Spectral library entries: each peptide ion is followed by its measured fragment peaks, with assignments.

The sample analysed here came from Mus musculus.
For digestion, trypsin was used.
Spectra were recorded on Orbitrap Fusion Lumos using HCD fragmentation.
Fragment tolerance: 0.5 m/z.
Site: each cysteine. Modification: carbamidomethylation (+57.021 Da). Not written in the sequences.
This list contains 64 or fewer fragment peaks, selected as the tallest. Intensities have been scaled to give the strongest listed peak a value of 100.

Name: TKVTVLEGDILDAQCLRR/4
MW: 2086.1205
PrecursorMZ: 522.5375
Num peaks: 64
129.19 11
136.11 15
149.12 29
150.04 12
151.00 14
199.19 46
201.12 20
223.08 17
227.15 22
249.14 42
277.15 26
281.07 28
282.11 42
283.10 54
284.07 37
285.11 17
299.01 23
300.03 39
301.05 54 a3
302.02 36
303.02 16
377.09 12
383.26 16
402.41 51
403.20 11
416.00 15
417.00 32
418.01 63
419.02 22
459.92 58 y7^2
460.93 12
472.56 18 b9^2
504.12 12
505.19 26
506.11 15
511.31 12 b5-H2O
514.34 13
516.44 100 y8^2
517.38 26
529.33 34 b5
530.27 15 b5 13C
572.98 60 y9^2
573.91 13
587.22 14 y15^3 or y4-NH3
630.66 30 y10^2
642.40 12 b6
655.22 30
658.74 69 y11^2
659.44 96
660.28 20
704.34 14
714.58 35
715.52 11
723.59 96 y12^2
724.53 26
755.39 18
768.34 53
769.32 22
780.03 15 y13^2
819.42 82
843.35 15
931.34 11
932.50 16
943.45 11 b9
Certainty: near certain, 98%